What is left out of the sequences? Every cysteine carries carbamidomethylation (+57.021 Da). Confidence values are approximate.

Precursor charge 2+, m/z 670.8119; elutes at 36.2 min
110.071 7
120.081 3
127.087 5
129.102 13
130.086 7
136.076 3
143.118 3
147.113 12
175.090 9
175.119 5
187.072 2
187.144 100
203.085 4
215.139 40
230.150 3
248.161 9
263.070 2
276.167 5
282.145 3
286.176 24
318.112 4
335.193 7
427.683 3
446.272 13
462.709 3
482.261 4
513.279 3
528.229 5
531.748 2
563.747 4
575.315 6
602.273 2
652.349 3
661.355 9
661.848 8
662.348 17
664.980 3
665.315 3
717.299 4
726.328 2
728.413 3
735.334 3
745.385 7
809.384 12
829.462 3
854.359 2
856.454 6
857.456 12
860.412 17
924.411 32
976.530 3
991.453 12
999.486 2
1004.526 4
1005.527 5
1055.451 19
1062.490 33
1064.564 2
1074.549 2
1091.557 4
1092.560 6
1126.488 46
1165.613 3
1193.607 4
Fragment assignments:
175.119 y1 +R
276.167 y2 +T
446.272 y4 +GL
575.315 y5 +E
662.348 y6 +S
809.384 y7 +M(ox)
924.411 y8 +D
462.709 y8++
1055.451 y9 +M
528.229 y9++
1126.488 y10 +A
563.747 y10++
215.139 b2 +TI
286.176 b3 +A
745.385 y7-CH4SO
860.412 y8-CH4SO
991.453 y9-CH4SO
1062.490 y10-CH4SO
531.748 y10-CH4SO++
187.144 a2
175.090 AM-CO internal
187.072 EG internal
203.085 AM internal
263.070 DM(ox) internal
318.112 AMD internal
Best candidate: TIAMDM(ox)SEGLTR
Chance of being right: 99%
Precursor mass error: -1.4 ppm
Share of listed intensity explained: 70%
Backbone bonds with an ion: 9 of 11
Observed mass: 1339.609 Da
Order not shown by the fragments: T1-I2, G9-L10

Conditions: Species listed for the study: Sulfurospirillum multivorans and Sulfurospirillum cavolei NBRC 109482. Conditions of this sample: material: cells; extract: crude extract, short SDS gel cleanup. Digestion enzyme: trypsin. The spectra come from Orbitrap Fusion, and fragmentation was by HCD.